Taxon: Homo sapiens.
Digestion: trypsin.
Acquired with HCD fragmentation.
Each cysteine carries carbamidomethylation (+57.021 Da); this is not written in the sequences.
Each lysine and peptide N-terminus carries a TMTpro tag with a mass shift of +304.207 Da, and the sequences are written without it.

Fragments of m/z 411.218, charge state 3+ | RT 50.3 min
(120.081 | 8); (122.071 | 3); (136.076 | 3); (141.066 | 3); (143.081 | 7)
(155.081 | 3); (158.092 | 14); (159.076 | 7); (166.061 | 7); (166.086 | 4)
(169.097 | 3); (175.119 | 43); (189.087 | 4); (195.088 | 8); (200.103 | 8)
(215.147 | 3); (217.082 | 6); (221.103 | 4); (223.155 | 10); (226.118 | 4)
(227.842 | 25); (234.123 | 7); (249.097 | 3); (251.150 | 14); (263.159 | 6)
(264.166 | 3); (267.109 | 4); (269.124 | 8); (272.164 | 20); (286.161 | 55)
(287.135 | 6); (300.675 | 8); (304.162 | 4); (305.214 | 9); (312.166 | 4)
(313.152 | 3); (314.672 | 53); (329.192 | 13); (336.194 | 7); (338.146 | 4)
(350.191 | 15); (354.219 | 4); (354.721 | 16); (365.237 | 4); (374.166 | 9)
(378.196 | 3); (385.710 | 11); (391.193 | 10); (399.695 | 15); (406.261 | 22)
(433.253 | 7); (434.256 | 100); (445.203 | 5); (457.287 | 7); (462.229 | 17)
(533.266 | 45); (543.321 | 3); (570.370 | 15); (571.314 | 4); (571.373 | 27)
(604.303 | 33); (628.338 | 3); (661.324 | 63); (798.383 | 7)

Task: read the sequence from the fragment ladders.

A precursor at m/z 411.218 with charge 3+ means a neutral mass of 1230.632 Da.

y ladder, read from the C-terminal end, beginning with water plus a proton (19.018):
y1 175.119: +156.101 = R
y2 304.162: +129.043 = E
y3 391.193: +87.031 = S
y4 462.229: +71.036 = A
y5 533.266: +71.037 = A
y6 604.303: +71.037 = A
y7 661.324: +57.021 = G
y8 798.383: +137.059 = H
From the last y ion up to MH+: 433.26 = E with the terminal +304.21

b ions in order from the N-terminus, measured from a proton (1.007):
b1 434.256: +433.249 = E with the terminal +304.21
b2 571.314: +137.058 = H
b3 628.338: +57.024 = G

Match = EHGAAASER, mass (calc.) = 1230.628 Da.

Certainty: confident
Peak assignments:
175.119 y1
304.162 y2
391.193 y3
462.229 y4
533.266 y5
604.303 y6
661.324 y7
798.383 y8
399.695 y8++
434.256 b1
571.314 b2
286.161 b2++
628.338 b3
314.672 b3++
350.191 b4++
385.710 b5++
158.092 y1-NH3
287.135 y2-NH3
374.166 y3-NH3
445.203 y4-NH3
406.261 a1
543.321 a2
141.066 internal-AS-H2O
143.081 internal-AA
159.076 internal-AS
189.087 internal-SE-CO
195.088 internal-HG
200.103 internal-GAA
217.082 internal-SE
305.214 tag ion